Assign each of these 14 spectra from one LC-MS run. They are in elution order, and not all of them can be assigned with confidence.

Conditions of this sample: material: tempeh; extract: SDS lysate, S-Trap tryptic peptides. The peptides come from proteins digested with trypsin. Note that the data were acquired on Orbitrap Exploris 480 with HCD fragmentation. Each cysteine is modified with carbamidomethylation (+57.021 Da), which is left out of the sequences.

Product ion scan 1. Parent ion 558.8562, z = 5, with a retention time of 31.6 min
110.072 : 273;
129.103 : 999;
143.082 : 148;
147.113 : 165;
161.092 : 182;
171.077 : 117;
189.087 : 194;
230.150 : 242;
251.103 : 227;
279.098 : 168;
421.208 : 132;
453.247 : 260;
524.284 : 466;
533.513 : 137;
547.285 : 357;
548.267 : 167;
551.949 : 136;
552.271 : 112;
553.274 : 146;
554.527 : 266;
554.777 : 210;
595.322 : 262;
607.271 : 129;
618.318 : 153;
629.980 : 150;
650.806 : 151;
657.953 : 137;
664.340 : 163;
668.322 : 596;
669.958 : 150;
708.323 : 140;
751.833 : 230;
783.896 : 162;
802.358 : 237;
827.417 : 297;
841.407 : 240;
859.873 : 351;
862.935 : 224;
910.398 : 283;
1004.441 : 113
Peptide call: HTTIAASTSTTDTSDANHHPTTEHEK (very likely, 90%)
Peak identities:
| m/z | ion |
|---|---|
| 129.103 | y1-H2O |
| 524.284 | b5 |
| 859.873 | y15++ |
| 910.398 | y16++ |
| 110.072 | immonium H |
| 595.322 | b6 |
| 453.247 | b4 |
| 841.407 | y7 |
| 802.358 | y14++ |
| 751.833 | y13++ |
| 189.087 | int. ST |
| 161.092 | int. ST-CO |
| 147.113 | y1 |
| 664.340 | b7-H2O |
| 650.806 | y11++ |
| 669.958 | y18+++ |
| 143.082 | int. AA |
| 708.323 | y12++ |
| 421.208 | y7++ |
| 607.271 | y16+++ |
| 171.077 | int. ST-H2O |
| 1004.441 | y18++ |

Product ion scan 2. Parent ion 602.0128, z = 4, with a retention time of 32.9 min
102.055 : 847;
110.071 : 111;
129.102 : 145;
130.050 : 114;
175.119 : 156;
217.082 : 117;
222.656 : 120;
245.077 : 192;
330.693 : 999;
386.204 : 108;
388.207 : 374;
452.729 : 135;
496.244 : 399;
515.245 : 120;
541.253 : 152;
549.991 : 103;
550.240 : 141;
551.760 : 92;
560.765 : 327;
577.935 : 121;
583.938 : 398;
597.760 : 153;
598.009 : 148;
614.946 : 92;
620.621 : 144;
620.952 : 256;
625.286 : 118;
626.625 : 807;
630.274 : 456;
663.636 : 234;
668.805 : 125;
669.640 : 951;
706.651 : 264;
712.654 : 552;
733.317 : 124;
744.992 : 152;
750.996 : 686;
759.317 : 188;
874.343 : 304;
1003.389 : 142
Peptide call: (pyro)-QPHQEEEHEQKEEHEWHR (toss-up, 60%); something unlisted (toss-up, 40%)
Peak identities:
| m/z | ion |
|---|---|
| 102.055 | immonium E |
| 175.119 | y1 |
| 597.760 | prec-NH3++++ |
| 598.009 | prec-NH3++++ 13C |
| 550.240 | y16++++ 13C |
| 110.071 | immonium H |
| 549.991 | y16++++ |
Probable second peptide in the scan: KQEEDEDEEQQRESEESEDSELRR (5+), giving b3 386.204, b4 515.245, b5 630.274, b6 759.317, b7 874.343, b8 1003.389

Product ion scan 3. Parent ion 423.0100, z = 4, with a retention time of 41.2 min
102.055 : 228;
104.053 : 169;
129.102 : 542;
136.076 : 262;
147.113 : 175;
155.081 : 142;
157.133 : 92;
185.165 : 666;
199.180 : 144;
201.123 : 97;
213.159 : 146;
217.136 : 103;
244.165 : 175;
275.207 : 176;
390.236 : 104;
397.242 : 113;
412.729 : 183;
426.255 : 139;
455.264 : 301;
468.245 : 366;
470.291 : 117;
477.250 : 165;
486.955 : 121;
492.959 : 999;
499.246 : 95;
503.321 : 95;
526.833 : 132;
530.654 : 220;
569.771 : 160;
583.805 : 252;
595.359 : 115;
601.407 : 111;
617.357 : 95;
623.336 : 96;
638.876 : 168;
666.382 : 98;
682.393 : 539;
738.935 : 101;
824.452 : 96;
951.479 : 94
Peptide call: VILSSHLGRPKGVTPK (near certain, 99%)
Peak identities:
| m/z | ion |
|---|---|
| 492.959 | y14+++ |
| 185.165 | a2 |
| 129.102 | y1-H2O |
| 682.393 | y13++ |
| 455.264 | y13+++ |
| 530.654 | y15+++ |
| 147.113 | y1 |
| 244.165 | y2 |
| 638.876 | y12++ |
| 213.159 | b2 |
| 426.255 | y12+++ |
| 526.833 | y10++ |
| 470.291 | y9++ |
| 595.359 | y11++ |
| 397.242 | y11+++ |
| 738.935 | y14++ |
| 201.123 | int. LS |
Probable second peptide in the scan: EAIEGTYIDKK (3+), giving y2 275.207, y3 390.236, y4 503.321, y5 666.382, y7 824.452

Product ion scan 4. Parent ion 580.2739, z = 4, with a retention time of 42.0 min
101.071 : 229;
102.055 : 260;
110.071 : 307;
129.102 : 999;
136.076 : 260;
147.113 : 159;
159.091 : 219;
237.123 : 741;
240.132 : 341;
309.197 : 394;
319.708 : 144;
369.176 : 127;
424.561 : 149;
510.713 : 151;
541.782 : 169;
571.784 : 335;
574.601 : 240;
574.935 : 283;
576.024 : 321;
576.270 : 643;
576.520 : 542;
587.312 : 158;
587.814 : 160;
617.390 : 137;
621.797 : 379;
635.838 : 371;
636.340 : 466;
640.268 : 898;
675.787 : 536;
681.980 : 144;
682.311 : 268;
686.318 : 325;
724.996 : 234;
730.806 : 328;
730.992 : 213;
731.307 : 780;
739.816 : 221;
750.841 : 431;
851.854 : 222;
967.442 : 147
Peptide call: KEQYSCDHPPASWDWRKK (toss-up, 60%); something unlisted (toss-up, 40%)
Peak identities:
| m/z | ion |
|---|---|
| 129.102 | y1-H2O |
| 576.270 | prec-NH3++++ 13C |
| 576.520 | prec-NH3++++ 13C2 |
| 636.340 | y10++ 13C |
| 309.197 | y4++ |
| 635.838 | y10++ |
| 240.132 | b2-H2O |
| 576.024 | prec-NH3++++ |
| 110.071 | immonium H |
| 136.076 | immonium Y |
| 102.055 | immonium E |
| 101.071 | immonium Q |
| 159.091 | immonium W |
| 587.814 | y9++ 13C |
| 147.113 | y1 |
| 587.312 | y9++ |
| 617.390 | y4 |
| 369.176 | b3-NH3 |

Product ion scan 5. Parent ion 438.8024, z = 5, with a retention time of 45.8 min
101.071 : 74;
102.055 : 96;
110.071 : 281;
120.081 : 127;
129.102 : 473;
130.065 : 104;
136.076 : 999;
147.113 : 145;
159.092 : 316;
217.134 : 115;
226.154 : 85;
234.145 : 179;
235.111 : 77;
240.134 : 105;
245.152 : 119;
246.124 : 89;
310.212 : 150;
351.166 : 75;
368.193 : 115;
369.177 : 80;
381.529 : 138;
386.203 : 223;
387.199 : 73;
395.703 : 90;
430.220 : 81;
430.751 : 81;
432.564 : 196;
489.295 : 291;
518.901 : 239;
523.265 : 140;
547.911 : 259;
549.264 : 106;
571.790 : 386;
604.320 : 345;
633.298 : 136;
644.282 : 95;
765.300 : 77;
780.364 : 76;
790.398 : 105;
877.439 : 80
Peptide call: KEQYSCDHPPASWDWRK (near certain, 99%)
Peak identities:
| m/z | ion |
|---|---|
| 136.076 | immonium Y |
| 129.102 | y1-H2O |
| 571.790 | y9++ |
| 604.320 | y4 |
| 159.092 | immonium W |
| 489.295 | y3 |
| 110.071 | immonium H |
| 547.911 | y13+++ |
| 518.901 | y12+++ |
| 386.203 | b3 |
| 147.113 | y1 |
| 523.265 | y8++ |
| 381.529 | y9+++ |
| 245.152 | y3++ |
| 368.193 | b3-H2O |
| 549.264 | b4 |
| 240.134 | b2-H2O |
| 790.398 | y5 |
| 102.055 | immonium E |
| 395.703 | y5++ |
| 369.177 | b3-NH3 |
| 101.071 | immonium Q |

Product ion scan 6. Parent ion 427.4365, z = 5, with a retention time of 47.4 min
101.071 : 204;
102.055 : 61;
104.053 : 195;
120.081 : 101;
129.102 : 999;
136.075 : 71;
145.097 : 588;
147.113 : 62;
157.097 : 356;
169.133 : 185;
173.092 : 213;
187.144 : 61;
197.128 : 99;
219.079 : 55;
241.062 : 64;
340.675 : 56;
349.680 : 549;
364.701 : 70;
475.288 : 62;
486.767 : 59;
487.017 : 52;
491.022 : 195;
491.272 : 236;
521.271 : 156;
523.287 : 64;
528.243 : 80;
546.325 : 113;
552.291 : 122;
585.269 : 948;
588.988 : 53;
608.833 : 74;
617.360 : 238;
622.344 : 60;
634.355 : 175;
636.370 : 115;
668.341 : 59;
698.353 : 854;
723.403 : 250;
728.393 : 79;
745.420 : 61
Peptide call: TAPVAEKAKDYTLQAAEKAK (very likely, 90%)
Peak identities:
| m/z | ion |
|---|---|
| 129.102 | y1-H2O |
| 145.097 | a2 |
| 617.360 | y6 |
| 173.092 | b2 |
| 101.071 | immonium Q |
| 546.325 | y5 |
| 728.393 | y7-NH3 |
| 136.075 | immonium Y |
| 364.701 | y7-NH3++ |
| 147.113 | y1 |
| 475.288 | y4 |
| 102.055 | immonium E |
| 745.420 | y7 |
| 588.988 | y16+++ |

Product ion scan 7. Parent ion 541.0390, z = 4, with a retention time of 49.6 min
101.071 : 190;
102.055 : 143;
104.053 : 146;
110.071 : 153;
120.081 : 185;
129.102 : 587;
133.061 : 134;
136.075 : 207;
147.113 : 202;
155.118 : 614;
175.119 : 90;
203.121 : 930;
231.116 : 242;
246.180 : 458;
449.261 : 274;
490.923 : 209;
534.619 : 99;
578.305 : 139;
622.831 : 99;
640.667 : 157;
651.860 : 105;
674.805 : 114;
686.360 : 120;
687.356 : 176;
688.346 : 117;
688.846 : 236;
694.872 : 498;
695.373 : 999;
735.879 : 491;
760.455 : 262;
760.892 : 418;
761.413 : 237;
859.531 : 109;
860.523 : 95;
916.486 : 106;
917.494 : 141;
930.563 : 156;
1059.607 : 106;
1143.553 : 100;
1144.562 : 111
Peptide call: LQHAQLPEEARELDKEVR (very likely, 90%)
Peak identities:
| m/z | ion |
|---|---|
| 735.879 | y12++ |
| 490.923 | y12+++ |
| 101.071 | immonium Q |
| 687.356 | y11++ |
| 640.667 | y16+++ |
| 110.071 | immonium H |
| 102.055 | immonium E |
| 917.494 | b8 |
| 578.305 | b5 |
| 622.831 | y10++ |
| 175.119 | y1 |

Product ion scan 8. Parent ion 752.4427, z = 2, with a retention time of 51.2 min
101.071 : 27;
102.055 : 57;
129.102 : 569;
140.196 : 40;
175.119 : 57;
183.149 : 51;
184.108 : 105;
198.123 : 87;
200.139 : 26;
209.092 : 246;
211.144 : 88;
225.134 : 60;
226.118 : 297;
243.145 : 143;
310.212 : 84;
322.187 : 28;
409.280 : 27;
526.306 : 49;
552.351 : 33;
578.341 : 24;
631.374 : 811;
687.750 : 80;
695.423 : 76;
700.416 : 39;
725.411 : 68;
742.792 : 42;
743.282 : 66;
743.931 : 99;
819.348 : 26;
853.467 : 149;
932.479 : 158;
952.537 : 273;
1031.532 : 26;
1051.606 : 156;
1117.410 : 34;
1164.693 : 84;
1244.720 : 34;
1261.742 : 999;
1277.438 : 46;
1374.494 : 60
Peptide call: NKPLVVQFQKFR (near certain, 99%)
Peak identities:
| m/z | ion |
|---|---|
| 1261.742 | y10 |
| 631.374 | y10++ |
| 226.118 | b2-NH3 |
| 952.537 | y7 |
| 1051.606 | y8 |
| 853.467 | y6 |
| 243.145 | b2 |
| 743.931 | prec-NH3++ |
| 211.144 | int. PL |
| 310.212 | int. PLV |
| 1164.693 | y9 |
| 695.423 | y11++ |
| 725.411 | y5 |
| 225.134 | b2-H2O |
| 175.119 | y1 |
| 183.149 | int. PL-CO |
| 526.306 | y8++ |
| 1244.720 | y10-NH3 |
| 552.351 | b5 |
| 322.187 | y2 |
| 101.071 | immonium Q |
| 409.280 | int. PLVV |
| 578.341 | y4 |

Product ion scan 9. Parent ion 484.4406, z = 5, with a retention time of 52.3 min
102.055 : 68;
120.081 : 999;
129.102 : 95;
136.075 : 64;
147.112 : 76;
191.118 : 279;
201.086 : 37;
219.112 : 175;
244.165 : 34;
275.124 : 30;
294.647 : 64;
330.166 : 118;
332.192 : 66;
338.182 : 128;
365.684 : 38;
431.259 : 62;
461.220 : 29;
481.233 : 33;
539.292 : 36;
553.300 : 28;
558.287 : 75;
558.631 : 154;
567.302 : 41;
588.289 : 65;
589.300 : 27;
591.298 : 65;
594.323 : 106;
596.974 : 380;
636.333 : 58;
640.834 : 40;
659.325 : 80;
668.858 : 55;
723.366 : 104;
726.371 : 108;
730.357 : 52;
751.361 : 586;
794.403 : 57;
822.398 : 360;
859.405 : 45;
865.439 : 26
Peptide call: KTDESEHFVWKDDIKVPCGK (toss-up, 60%); something unlisted (toss-up, 40%)
Peak identities:
| m/z | ion |
|---|---|
| 120.081 | immonium F |
| 129.102 | y1-H2O |
| 147.112 | y1 |
| 102.055 | immonium E |
| 730.357 | y18+++ |
| 461.220 | y4 |
Probable second peptide in the scan: HHLAEAAEYVGQK (3+), giving b2 275.124, y3 332.192, y4 431.259, b5 588.289, y5 594.323, b6 659.325, y6 723.366, y7 794.403, b8 859.405, y8 865.439

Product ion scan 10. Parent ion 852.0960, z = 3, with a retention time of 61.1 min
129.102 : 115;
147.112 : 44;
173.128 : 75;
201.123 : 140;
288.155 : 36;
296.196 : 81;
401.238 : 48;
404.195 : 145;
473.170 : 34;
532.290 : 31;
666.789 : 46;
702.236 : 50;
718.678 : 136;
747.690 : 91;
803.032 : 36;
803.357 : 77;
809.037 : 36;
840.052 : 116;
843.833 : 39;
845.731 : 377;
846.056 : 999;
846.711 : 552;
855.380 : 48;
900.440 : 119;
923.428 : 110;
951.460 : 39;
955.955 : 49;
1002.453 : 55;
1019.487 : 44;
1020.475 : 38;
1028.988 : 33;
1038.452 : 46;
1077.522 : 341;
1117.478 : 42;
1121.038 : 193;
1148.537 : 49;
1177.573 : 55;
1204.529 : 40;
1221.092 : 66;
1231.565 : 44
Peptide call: ISISPEQPTHANLKDPICDAYGK (very likely, 90%)
Peak identities:
| m/z | ion |
|---|---|
| 1077.522 | y19++ |
| 1121.038 | y20++ |
| 201.123 | b2 |
| 900.440 | y16++ |
| 129.102 | y1-H2O |
| 923.428 | y8 |
| 747.690 | y20+++ |
| 296.196 | b3-H2O |
| 173.128 | a2 |
| 1221.092 | y22++ |
| 1177.573 | y21++ |
| 955.955 | y17-NH3++ |
| 1148.537 | y10-H2O |
| 401.238 | b4 |
| 1038.452 | y9 |
| 147.112 | y1 |
| 1020.475 | y18-NH3++ |
| 288.155 | int. SIS |
| 1028.988 | y18++ |

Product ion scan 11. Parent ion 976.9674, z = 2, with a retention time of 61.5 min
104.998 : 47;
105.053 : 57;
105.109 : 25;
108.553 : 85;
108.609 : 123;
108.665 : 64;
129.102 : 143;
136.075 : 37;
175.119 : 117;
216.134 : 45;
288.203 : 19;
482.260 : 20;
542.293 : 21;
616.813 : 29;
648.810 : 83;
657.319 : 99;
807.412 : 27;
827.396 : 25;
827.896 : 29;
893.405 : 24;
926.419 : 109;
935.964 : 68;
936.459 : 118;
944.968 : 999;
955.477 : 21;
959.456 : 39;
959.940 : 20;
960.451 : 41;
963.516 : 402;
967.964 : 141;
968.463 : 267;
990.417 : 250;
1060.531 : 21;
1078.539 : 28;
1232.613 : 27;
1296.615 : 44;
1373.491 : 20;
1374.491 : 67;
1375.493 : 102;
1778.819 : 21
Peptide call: IGENKDAM(ox)DGWFRLER (very likely, 90%)
Peak identities:
| m/z | ion |
|---|---|
| 944.968 | prec-CH4SO++ |
| 963.516 | y7 |
| 968.463 | prec-H2O++ 13C |
| 990.417 | b9 |
| 967.964 | prec-H2O++ |
| 175.119 | y1 |
| 926.419 | b9-CH4SO |
| 657.319 | b6 |
| 648.810 | y10++ |
| 1296.615 | y10 |
| 827.896 | y13++ 13C |
| 616.813 | y10-CH4SO++ |
| 1078.539 | y8 |
| 1232.613 | y10-CH4SO |
| 827.396 | y13++ |
| 1060.531 | y8-H2O |
| 1778.819 | b15 |
| 542.293 | b5 |

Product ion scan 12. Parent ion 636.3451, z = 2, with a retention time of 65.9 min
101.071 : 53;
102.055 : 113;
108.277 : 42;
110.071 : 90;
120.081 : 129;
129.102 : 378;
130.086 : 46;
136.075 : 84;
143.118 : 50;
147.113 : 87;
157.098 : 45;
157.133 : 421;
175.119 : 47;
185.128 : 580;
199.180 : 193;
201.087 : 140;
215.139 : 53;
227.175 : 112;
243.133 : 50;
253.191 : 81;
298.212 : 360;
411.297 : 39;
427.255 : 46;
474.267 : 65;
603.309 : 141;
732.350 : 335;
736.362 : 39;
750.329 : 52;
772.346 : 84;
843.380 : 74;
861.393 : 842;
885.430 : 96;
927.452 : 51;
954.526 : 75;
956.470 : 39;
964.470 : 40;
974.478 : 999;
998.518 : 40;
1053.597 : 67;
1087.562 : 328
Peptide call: ALILEEERVEA (near certain, 99%)
Peak identities:
| m/z | ion |
|---|---|
| 974.478 | y8 |
| 861.393 | y7 |
| 185.128 | b2 |
| 157.133 | a2 |
| 298.212 | b3 |
| 732.350 | y6 |
| 1087.562 | y9 |
| 199.180 | int. LI-CO |
| 603.309 | y5 |
| 201.087 | y2-H2O |
| 102.055 | immonium E |
| 227.175 | int. LI |
| 954.526 | b8 |
| 843.380 | y7-H2O |
| 1053.597 | b9 |
| 474.267 | y4 |
| 215.139 | int. LE-CO |
| 243.133 | int. LE |
| 956.470 | y8-H2O |
| 411.297 | b4 |

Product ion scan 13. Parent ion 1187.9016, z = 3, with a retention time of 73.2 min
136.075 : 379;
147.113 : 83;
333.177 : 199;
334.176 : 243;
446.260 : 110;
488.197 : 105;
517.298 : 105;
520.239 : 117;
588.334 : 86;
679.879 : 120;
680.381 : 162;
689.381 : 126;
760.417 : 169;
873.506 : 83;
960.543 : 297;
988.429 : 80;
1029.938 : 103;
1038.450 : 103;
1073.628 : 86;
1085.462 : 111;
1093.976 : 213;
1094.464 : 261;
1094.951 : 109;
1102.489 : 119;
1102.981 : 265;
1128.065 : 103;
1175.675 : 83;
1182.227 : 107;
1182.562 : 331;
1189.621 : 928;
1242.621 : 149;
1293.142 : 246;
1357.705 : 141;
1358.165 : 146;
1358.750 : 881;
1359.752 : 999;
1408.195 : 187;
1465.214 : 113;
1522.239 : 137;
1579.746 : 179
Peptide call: LGYADNNTETTQASHQENTQPSTISLATAAIADK (very likely, 90%)
Peak identities:
| m/z | ion |
|---|---|
| 1359.752 | y14 13C |
| 1358.750 | y14 |
| 136.075 | immonium Y |
| 1182.562 | prec-NH3+++ 13C |
| 960.543 | y10 |
| 1102.981 | b20++ 13C |
| 334.176 | b3 |
| 1093.976 | b20-NH3++ |
| 333.177 | y3 |
| 760.417 | y8 |
| 680.381 | y14++ 13C |
| 689.381 | y7 |
| 679.879 | y14++ |
| 1102.489 | b20++ |
| 520.239 | b5 |
| 446.260 | y4 |
| 1182.227 | prec-NH3+++ |
| 517.298 | y5 |
| 1029.938 | b19-NH3++ |
| 1038.450 | b19++ |
| 588.334 | y6 |
| 1073.628 | y11 |
| 873.506 | y9 |
| 147.113 | y1 |

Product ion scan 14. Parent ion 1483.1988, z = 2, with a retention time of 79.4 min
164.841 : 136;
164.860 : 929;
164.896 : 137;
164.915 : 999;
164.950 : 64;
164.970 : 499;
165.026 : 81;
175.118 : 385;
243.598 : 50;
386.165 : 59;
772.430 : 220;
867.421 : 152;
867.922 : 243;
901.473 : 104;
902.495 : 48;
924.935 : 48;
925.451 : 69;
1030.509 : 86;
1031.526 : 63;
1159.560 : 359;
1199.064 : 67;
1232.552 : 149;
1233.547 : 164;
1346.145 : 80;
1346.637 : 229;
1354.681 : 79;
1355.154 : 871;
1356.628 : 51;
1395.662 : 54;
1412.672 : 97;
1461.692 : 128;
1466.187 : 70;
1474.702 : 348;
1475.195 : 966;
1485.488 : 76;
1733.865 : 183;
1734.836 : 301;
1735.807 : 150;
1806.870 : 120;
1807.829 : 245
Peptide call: AADQIAGQTFNDVGRFDEEEGVVNVER (very likely, 90%)
Peak identities:
| m/z | ion |
|---|---|
| 1475.195 | prec-NH3++ 13C |
| 175.118 | y1 |
| 1159.560 | y10 |
| 1474.702 | prec-NH3++ |
| 867.922 | y15++ 13C |
| 1346.637 | y24-NH3++ 13C |
| 772.430 | y7 |
| 1733.865 | y15 |
| 1233.547 | b12 13C |
| 867.421 | y15++ |
| 1232.552 | b12 |
| 1806.870 | b17 |
| 901.473 | y8 |
| 1030.509 | y9 |
| 1346.145 | y24-NH3++ |
| 386.165 | b4 |
| 924.935 | y16++ |